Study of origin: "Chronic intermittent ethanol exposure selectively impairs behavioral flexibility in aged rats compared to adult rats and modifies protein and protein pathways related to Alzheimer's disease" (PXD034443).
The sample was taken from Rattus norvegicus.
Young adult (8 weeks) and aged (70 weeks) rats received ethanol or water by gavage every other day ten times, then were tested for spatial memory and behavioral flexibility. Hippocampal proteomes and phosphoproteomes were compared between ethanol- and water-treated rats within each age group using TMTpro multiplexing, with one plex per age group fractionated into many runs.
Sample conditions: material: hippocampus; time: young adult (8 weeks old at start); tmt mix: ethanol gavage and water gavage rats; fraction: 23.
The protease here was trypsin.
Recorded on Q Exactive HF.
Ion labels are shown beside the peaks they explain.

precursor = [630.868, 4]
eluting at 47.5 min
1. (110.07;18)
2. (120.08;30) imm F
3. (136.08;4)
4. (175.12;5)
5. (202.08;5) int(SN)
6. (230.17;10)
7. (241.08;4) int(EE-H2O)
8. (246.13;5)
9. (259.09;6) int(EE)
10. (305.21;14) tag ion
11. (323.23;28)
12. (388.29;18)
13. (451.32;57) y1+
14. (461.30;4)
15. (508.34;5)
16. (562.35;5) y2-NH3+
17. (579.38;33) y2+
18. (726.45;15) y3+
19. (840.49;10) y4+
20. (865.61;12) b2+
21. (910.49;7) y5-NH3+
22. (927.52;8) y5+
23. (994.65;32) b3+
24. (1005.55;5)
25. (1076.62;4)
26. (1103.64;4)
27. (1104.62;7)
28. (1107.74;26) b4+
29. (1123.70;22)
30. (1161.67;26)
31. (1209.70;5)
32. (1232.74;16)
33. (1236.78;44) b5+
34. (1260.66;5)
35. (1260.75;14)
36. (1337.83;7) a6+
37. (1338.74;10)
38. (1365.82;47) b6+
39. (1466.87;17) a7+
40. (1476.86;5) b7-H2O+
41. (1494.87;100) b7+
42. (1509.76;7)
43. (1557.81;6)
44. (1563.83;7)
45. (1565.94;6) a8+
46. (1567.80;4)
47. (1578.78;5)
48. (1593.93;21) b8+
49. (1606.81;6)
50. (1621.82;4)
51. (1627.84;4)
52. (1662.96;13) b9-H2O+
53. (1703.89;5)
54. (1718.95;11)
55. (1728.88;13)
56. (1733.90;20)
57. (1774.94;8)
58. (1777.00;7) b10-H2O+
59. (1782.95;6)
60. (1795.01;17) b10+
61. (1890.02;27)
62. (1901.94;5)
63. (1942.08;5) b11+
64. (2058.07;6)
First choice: K(tmtpro)K(tmtpro)ELEEEVSNFQK(tmtpro) (very strong)
PTMs: a TMTpro tag on K1, a TMTpro tag on K2 and a TMTpro tag on K13
Molecular formula: C94[13C]21H189N21[15N]6O34
Calculated mass: 2519.4417 Da
Intensity explained: 61%
Bond coverage: 11 of 12
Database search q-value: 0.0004
Neutral mass: 2519.443 Da
Order not shown by the fragments: none